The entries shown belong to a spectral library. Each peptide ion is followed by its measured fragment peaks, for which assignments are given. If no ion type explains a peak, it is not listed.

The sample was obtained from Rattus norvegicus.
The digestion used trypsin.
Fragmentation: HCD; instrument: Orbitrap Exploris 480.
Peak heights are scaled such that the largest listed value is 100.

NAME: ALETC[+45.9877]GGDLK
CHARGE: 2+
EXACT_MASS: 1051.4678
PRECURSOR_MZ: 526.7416
129.102;7 (y1-18)
130.087;3 (y1-17)
147.113;8 (y1)
157.133;100 (a2)
185.128;45 (b2)
203.103;1 (int. ET-28)
213.087;4 (int. ET-18)
215.139;4 (int. LE-28)
231.097;2 (int. ET)
242.186;2 (y2-18)
243.134;6 (int. LE)
251.052;2 (int. TC[+45.9877])
260.197;16 (y2)
314.171;4 (b3)
319.635;1 (y6^2)
375.223;2 (y3)
379.073;6 (int. C[+45.9877]GGD)
432.245;4 (y4)
482.218;2 (y9-18^2)
489.266;15 (y5)
638.263;22 (y6)
739.310;42 (y7)
850.341;18 (y8-18)
868.353;58 (y8)
981.431;3 (y9)
$$$$
Match probability: 99%

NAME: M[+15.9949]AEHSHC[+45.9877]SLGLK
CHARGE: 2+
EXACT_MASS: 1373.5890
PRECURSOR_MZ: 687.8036
110.071;53 (H immonium)
129.102;39 (y1-18)
130.086;23 (y1-17)
147.113;50 (y1)
155.081;7 (b2-64)
191.085;9 (a2)
219.080;13 (b2)
260.195;12 (y2)
284.124;8 (b3-64)
317.215;21 (y3)
348.123;15 (b3)
430.300;7 (y4)
473.150;11 (b8^2)
485.179;12 (b4)
508.214;7 (b5-64)
514.244;31 (y9^2)
517.330;10 (y5)
529.702;11 (b9^2)
558.206;45 (b10^2)
569.762;10 (y10-18^2)
572.215;8 (b5)
578.768;10 (y10^2)
614.760;9 (b11^2)
655.801;100 (p-64^2)
666.327;11 (y6)
678.798;33 (p-18^2)
803.386;23 (y7)
890.427;34 (y8)
1027.478;27 (y9)
1228.493;13 (b11)
$$$$
Match probability: 99%